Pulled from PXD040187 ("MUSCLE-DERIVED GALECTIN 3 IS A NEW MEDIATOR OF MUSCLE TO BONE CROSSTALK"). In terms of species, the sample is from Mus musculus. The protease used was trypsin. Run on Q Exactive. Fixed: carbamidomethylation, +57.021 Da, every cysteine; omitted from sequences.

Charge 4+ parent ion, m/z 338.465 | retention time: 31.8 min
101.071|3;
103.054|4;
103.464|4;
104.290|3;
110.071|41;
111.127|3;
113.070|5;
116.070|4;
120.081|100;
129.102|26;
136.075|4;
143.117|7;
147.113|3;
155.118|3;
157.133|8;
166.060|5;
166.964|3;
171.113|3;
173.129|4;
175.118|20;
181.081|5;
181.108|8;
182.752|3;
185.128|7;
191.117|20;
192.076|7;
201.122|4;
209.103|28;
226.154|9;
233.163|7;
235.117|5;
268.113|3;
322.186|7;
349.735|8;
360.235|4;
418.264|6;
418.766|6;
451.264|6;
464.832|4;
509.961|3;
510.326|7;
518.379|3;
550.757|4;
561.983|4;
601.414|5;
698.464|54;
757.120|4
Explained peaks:
m/z 120.081: imm. F
m/z 698.464: y6
m/z 110.071: imm. H
m/z 209.103: int AH
m/z 175.118: y1
m/z 226.154: int PK
m/z 181.108: int AH-CO
m/z 349.735: y6^2+
m/z 157.133: a2
m/z 510.326: y9^2+
m/z 143.117: int LG-CO
m/z 322.186: int IAH
m/z 185.128: b2
m/z 418.264: y7^2+
m/z 601.414: y5
m/z 235.117: int HP
m/z 360.235: y3
m/z 171.113: int LG
Shortlist: {"LAFIAHPKLGKR": "secure"}
Modifications: none; Elemental formula: C64H107N19O13; Monoisotopic mass: 1349.8296 Da; Share of listed intensity explained: 67%; Precursor neutral mass: 1349.831 Da; Residues whose order the peaks leave open: L1-A2, I4-A5, K8-L9, G10-K11